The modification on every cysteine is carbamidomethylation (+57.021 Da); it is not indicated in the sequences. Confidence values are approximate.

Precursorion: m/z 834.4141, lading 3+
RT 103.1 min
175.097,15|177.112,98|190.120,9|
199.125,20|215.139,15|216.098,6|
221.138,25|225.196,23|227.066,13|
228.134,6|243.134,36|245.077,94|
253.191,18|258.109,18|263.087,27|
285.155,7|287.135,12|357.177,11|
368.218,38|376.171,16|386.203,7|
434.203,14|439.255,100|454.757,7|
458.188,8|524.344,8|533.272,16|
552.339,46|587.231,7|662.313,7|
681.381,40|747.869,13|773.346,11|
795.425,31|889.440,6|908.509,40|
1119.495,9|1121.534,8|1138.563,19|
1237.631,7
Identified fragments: {"y_2+": 263.087, "y_3+": 376.171, "b_2+": 253.191, "b_3+": 368.218, "b_4+": 439.255, "b_5+": 552.339, "b_6+": 681.381, "b_7+": 795.425, "b_8+": 908.509, "b_10+": 1138.563, "b_11+": 1237.631, "y_2-H2O+": 245.077, "b_10-NH3+": 1121.534, "a_2+": 225.196, "a_5+": 524.344, "internal-LE-CO": 215.139, "internal-TN": 216.098, "internal-NL": 228.134, "internal-LE": 243.134, "internal-QE": 258.109, "internal-NAV": 285.155, "internal-TNA": 287.135, "internal-LEN": 357.177, "internal-TNAV": 386.203, "internal-FTNA": 434.203, "internal-NLDD": 458.188}
Best hit: [Delta:H(2)C(2)]-LLDALENLDDVQEVFTNAVIED
Assignment confidence: probable, 90%
PTMs: an acetaldehyde adduct on the N-terminus; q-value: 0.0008; Source protein: Probable transcriptional regulatory protein H16_A0916 (H16_A0916, Q0KD59); Location: 220-241; Species: Cupriavidus necator

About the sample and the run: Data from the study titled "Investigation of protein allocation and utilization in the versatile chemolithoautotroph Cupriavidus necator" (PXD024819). Species sampled: Cupriavidus necator H16. Experimental condition: strain: H16 (DSM 428); genome: GCA_000009285.2; material: whole cells; setting: chemostat steady state; medium: minimal medium, ammonium limitation (fructose carbon source); dilution rate: 0.25 per hour. Protease for the digest: trypsin. The spectra come from Q Exactive HF, and fragmentation was by HCD.